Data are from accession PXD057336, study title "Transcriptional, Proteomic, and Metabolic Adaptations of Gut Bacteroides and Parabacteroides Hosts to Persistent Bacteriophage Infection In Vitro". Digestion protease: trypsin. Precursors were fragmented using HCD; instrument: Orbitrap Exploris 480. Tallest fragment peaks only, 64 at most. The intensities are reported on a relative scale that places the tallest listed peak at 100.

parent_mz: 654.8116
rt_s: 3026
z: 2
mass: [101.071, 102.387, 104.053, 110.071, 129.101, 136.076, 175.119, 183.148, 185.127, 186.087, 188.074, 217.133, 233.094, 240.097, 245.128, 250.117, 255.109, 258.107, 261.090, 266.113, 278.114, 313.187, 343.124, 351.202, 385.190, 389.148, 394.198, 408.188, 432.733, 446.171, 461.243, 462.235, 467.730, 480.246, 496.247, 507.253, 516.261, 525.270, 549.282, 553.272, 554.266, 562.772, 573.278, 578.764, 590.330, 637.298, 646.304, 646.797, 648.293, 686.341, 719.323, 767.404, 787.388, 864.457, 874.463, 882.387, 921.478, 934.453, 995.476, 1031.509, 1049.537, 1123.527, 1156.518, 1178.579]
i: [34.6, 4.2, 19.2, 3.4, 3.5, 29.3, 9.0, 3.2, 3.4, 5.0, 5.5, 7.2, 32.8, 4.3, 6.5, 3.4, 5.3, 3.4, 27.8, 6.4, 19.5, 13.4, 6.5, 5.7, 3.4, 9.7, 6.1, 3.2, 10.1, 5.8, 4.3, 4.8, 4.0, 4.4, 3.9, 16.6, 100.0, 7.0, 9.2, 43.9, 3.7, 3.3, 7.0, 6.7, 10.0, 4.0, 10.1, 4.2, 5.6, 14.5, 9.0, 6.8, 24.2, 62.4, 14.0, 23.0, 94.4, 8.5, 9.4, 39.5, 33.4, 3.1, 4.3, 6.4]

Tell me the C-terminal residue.
Arginine (R)

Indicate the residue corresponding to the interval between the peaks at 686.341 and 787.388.
The residue mass of threonine (T) is 101.048, which matches the gap of 101.047.

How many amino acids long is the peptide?
Number of residues: 10.

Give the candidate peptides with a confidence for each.
YNPFTHTIC[Carbamidomethyl]R (99%)

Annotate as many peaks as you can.
110.071: imm. H, 136.076: imm. Y, 175.119: y1, 250.117: a2, 261.090: b2-NH3, 278.114: b2, 385.190: y6-H2O^2+, 394.198: y6^2+, 467.730: y7^2+, 507.253: y8-H2O^2+, 516.261: y8^2+, 549.282: y4, 573.278: y9^2+, 646.304: precursor-NH3^2+, 686.341: y5, 787.388: y6, 934.453: y7, 1031.509: y8
Probable co-eluting peptide: MEQGPLTGSYAR (2+, m/z 655.31): 389.148: b3, 446.171: b4, 553.272: y5, 767.404: y7, 864.457: y8, 921.478: y9, 1049.537: y10, 1178.579: y11